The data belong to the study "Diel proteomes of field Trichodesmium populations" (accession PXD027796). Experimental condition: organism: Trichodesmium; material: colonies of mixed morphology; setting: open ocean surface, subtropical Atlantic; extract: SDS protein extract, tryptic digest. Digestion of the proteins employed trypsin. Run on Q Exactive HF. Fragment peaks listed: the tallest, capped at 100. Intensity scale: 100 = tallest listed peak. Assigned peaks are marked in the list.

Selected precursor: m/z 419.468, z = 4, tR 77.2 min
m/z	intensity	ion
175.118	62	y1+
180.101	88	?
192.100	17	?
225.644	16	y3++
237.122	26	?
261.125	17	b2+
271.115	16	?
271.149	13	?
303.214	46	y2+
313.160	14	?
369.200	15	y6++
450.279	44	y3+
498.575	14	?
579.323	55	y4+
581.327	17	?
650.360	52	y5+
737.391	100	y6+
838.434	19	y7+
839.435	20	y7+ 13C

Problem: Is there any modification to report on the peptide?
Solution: Yes, as follows: oxidation on M2.

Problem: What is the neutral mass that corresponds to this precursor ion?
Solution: Computed: 1673.843 Da. Method: (m/z − 1.00728) × 4.

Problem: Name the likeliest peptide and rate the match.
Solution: IM[+15.9949]ADKVYTSAEFKR
Match confidence: 99%

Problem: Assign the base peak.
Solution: m/z 737.391 = y6+; the last 6 residues (SAEFKR), charge 1+.

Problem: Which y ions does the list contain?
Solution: y1, y2, y3, y4, y5, y6 and y7.